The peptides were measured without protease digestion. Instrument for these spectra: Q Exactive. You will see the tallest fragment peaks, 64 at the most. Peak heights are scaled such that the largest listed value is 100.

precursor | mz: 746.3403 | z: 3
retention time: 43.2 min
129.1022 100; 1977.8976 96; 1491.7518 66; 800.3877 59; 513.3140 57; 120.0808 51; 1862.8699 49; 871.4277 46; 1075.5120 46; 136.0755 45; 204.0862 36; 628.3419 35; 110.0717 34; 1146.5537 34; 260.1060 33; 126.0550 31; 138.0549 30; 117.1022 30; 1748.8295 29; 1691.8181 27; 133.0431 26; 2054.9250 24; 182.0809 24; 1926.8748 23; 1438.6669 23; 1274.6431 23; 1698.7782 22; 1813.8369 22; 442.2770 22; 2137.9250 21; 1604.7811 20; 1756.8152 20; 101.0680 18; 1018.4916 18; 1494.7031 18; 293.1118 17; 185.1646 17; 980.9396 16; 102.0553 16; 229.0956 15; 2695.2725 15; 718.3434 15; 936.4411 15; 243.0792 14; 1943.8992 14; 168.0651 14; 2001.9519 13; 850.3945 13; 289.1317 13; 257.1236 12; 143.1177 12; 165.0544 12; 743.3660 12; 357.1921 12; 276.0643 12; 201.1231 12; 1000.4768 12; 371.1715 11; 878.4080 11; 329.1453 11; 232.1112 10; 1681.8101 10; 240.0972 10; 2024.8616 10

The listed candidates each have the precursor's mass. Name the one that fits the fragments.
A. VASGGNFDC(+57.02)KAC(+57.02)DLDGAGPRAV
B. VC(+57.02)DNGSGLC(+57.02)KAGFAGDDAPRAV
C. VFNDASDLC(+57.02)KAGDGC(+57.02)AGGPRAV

The answer is B, VC(+57.02)DNGSGLC(+57.02)KAGFAGDDAPRAV. Ion matches (b and y): 2 for A, 17 for B and 2 for C.

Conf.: 99%
Assignments: [(120.08, "imm(F)"), (133.04, "imm(C(cam))"), (232.11, "a2"), (260.11, "b2"), (276.06, "internal-C(+57.02)D"), (289.13, "internal-C(+57.02)K"), (442.28, "y4"), (513.31, "y5"), (628.34, "y6"), (743.37, "y7"), (800.39, "y8"), (871.43, "y9"), (980.94, "y20-NH3++"), (1000.48, "y10-H2O"), (1018.49, "y10"), (1075.51, "y11"), (1146.55, "y12"), (1274.64, "y13"), (1604.78, "y16"), (1691.82, "y17"), (1748.83, "y18"), (1862.87, "y19"), (1977.90, "y20"), (2137.93, "y21")]